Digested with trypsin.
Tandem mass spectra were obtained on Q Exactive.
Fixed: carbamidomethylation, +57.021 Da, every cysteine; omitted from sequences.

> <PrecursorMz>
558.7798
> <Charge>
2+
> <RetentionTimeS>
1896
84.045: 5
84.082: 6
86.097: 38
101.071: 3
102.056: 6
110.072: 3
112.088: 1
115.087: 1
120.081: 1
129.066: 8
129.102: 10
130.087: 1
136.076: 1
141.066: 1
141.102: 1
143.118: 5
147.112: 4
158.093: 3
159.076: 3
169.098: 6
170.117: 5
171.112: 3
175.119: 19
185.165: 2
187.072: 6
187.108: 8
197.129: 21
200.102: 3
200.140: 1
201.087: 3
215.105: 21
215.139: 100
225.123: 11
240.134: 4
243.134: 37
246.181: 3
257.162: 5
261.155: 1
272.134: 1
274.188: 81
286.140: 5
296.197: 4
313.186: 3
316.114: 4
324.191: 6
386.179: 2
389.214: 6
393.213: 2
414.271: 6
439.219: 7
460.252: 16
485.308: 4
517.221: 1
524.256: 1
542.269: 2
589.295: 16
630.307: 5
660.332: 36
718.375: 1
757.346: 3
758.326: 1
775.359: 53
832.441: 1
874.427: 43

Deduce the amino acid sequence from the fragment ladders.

The precursor sits at m/z 558.7798 with charge 2+, so the neutral mass is 1115.545 Da.

y ladder (C-terminus first), start = water + proton (19.018):
y1 175.119: +156.101 = R
y2 274.188: +99.069 = V
y3 389.214: +115.026 = D
y4 460.252: +71.038 = A
y5 589.295: +129.043 = E
y6 660.332: +71.037 = A
y7 775.359: +115.027 = D
y8 874.427: +99.068 = V
Gap between the last y ion and the whole peptide (MH+): 242.13 = perhaps E + L/I, or K + N (order unknown)

Partial sequence: {242.13}VDAEADVR.

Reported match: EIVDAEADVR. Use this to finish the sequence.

EI weighs 242.127, for the gap of 242.13.
Calculated mass 1115.546 Da; observed 1115.545 Da.

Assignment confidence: near certain, 99%
Fragment assignments:
84.045: immonium E-H2O
86.097: immonium L/I
102.056: a1+
112.088: immonium R-NH3
158.093: y1-NH3+
159.076: DA-CO internal
175.119: y1+
187.072: DA internal
201.087: AE internal
215.139: a2+
225.123: b2-H2O+
243.134: b2+
257.162: y2-NH3+
274.188: y2+
286.140: VDA internal
316.114: DAE internal
324.191: b3-H2O+
389.214: y3+
439.219: b4-H2O+
460.252: y4+
589.295: y5+
660.332: y6+
757.346: y7-H2O+
758.326: y7-NH3+
775.359: y7+
874.427: y8+